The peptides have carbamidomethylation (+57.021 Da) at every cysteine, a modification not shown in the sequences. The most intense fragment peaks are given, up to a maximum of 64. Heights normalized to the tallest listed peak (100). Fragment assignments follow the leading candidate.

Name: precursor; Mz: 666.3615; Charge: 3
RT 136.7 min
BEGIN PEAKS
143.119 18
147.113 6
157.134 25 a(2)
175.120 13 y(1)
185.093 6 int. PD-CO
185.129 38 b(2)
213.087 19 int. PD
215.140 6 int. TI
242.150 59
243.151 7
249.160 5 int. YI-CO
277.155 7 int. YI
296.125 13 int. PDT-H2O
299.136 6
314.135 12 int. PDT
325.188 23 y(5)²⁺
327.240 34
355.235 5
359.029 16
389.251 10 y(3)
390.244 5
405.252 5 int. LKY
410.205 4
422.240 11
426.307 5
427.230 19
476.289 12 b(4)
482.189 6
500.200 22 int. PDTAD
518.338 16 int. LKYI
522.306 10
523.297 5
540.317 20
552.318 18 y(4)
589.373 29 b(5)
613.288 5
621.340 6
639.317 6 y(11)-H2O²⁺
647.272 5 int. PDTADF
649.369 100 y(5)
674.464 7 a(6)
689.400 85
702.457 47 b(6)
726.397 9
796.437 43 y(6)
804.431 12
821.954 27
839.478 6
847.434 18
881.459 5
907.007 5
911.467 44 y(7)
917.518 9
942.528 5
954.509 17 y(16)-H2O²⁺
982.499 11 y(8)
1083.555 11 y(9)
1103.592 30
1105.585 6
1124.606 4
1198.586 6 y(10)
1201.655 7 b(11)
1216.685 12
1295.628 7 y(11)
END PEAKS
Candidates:
* ALKYIIPDTADFPYTIR, 0.99
PTMs: none | Elemental formula: C95H145N21O26 | Cleavages seen: 13 of 16 | Protein match: Polyribonucleotide nucleotidyltransferase (pnp, Q99UJ8) | Organism: Staphylococcus aureus | Measured neutral mass: 1996.063 Da
Probable second peptide in the scan: IAGIPSNKIWLDPGIGFAK, 3+, precursor 666.38. Ions: 147.113 = y(1); 242.150 = b(3); 355.235 = b(4); 422.240 = y(4); 689.400 = y(7); 804.431 = y(8); 917.518 = y(9); 1103.592 = y(10); 1216.685 = y(11)

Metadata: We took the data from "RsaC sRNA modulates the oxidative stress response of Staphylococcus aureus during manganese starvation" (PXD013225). organism=Staphylococcus aureus. Sample details: material: cytoplasmic proteins; method: label-free nanoLC-MS/MS. Enzymatic digestion was performed using trypsin.